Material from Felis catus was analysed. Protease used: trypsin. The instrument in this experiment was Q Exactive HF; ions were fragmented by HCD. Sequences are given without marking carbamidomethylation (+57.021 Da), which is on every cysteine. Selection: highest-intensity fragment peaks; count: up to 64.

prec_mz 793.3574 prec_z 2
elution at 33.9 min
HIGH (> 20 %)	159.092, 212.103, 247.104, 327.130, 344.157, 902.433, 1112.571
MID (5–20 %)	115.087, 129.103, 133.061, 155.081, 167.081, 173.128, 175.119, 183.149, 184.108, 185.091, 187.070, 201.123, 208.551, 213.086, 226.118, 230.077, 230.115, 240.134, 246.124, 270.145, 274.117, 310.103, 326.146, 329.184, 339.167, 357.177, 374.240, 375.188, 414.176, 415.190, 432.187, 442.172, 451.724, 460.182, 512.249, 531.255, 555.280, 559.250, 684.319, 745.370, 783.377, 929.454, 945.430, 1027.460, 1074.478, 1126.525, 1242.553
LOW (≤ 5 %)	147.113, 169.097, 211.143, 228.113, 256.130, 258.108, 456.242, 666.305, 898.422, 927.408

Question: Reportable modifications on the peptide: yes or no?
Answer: No, none.

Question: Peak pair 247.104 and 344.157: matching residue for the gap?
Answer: Gap 97.053: proline (P), residue mass 97.053.

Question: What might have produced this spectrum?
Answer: ADSWVEKEEPAPNN
Probability: 99%

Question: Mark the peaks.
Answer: 133.061 y1, 247.104 y2, 344.157 y3, 415.190 y4, 512.249 y5, 898.422 y8, 1027.460 y9, 1126.525 y10, 187.070 b2, 460.182 b4, 559.250 b5, 945.430 b8, 1074.478 b9, 1242.553 b11, 230.077 y2-17, 326.146 y3-18, 327.130 y3-17, 442.172 b4-18, 927.408 b8-18, 432.187 a4, 531.255 a5, 169.097 int PA, 184.108 int PN-28, 212.103 int PN, 246.124 int SW-28, 274.117 int SW, 159.092 Imm-W

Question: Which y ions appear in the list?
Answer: y1, y2, y3, y4, y5, y8, y9 and y10.

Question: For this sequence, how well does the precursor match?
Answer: Calc. m/z 793.3601, error -3.4 ppm.